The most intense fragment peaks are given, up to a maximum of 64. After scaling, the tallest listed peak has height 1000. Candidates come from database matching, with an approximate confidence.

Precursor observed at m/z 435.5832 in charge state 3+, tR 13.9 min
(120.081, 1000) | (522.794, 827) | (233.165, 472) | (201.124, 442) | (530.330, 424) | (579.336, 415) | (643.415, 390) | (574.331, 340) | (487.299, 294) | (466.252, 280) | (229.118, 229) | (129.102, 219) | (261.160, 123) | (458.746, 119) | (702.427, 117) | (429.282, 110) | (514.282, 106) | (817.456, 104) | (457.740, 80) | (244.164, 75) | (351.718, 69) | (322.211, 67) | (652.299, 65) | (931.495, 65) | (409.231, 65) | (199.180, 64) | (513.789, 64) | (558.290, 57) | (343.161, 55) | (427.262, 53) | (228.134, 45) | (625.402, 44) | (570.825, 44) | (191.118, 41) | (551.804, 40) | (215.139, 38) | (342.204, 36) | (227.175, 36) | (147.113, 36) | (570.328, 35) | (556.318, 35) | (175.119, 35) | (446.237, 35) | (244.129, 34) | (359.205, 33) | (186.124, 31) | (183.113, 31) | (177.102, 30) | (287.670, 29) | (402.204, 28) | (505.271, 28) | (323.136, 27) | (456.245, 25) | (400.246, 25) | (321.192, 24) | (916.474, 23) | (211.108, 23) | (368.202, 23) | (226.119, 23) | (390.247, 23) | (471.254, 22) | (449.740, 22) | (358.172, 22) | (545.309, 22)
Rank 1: FLLNDKSPSRK, 0.99
Precursor mass error: +2.2 ppm | Intensity explained: 66% | Source protein: Isocitrate dehydrogenase [NADP] (Celly_0015, F0RFA8) | Protein positions: 636-646 | Observed mass: 1303.728 Da
Peaks accounted for: imm(F) = 120.081 | y1-H2O = 129.102 | y1 = 147.113 | internal-LL-CO = 199.180 | internal-LL = 227.175 | internal-LN = 228.134 | a2 = 233.165 | internal-DK = 244.129 | b2 = 261.160 | y5^2 = 287.670 | internal-LND = 343.161 | y6^2 = 351.718 | internal-NDK = 358.172 | y3 = 390.247 | y7^2 = 409.231 | b8-NH3^2 = 449.740 | internal-LLND = 456.245 | y8-NH3^2 = 457.740 | y8^2 = 466.252 | internal-LNDK = 471.254 | y4 = 487.299 | y9-H2O^2 = 513.789 | y9-NH3^2 = 514.282 | y9^2 = 522.794 | y5-H2O = 556.318 | y10-H2O^2 = 570.328 | y10-NH3^2 = 570.825 | y5 = 574.331 | y10^2 = 579.336 | y6 = 702.427 | y7 = 817.456 | y8 = 931.495
Another precursor seems to contribute: DLLTGKPK [z=2] - b2 = 229.118 | y2 = 244.164 | b3 = 342.204 | y4 = 429.282 | y5 = 530.330 | y6 = 643.415

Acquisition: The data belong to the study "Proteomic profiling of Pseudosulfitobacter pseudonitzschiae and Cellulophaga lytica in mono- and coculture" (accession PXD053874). Organisms in this study: Cellulophaga lytica and Pseudosulfitobacter pseudonitzschiae. The sample: material: cells from agar colonies; medium: RMAR agar (1.2% agar). Proteins were proteolysed with trypsin. The fragmentation method was HCD, and the measurements were made on Orbitrap Exploris 480.